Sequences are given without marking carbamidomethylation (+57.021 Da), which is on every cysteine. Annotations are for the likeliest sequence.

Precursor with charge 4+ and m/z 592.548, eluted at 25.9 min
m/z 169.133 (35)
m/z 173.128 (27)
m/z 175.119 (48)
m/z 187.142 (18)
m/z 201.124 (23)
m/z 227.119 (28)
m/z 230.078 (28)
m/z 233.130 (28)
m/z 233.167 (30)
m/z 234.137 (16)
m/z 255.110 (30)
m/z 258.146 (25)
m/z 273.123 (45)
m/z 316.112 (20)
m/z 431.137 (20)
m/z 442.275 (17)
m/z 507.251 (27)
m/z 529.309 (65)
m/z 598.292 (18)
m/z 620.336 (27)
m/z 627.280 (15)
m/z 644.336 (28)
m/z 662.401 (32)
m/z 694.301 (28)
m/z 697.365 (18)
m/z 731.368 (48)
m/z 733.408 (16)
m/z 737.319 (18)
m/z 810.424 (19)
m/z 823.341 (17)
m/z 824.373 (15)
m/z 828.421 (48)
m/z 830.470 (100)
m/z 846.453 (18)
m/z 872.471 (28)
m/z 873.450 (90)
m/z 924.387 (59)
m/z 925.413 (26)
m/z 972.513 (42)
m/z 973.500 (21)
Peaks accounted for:
175.119 → y1
258.146 → a3
442.275 → y4
529.309 → y5
644.336 → y6
731.368 → y7
737.319 → b7
828.421 → y8
873.450 → y17++
Hits:
#1 LGDQHADKAFSIQGAPSDSGPLR, probability 0.90
Modified residues: none
Chemical formula: C101H159N31O35
Share of listed intensity explained: 31%
Bond coverage: 8 of 22
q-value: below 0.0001
Observed mass: 2366.163 Da
Residues whose order the peaks leave open: L1-A6, K8-A15, G20-L22

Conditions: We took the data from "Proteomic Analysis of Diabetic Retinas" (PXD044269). Taxon: Mus musculus. Peptides were produced with trypsin as the protease. Instrument: LTQ Orbitrap Velos, HCD.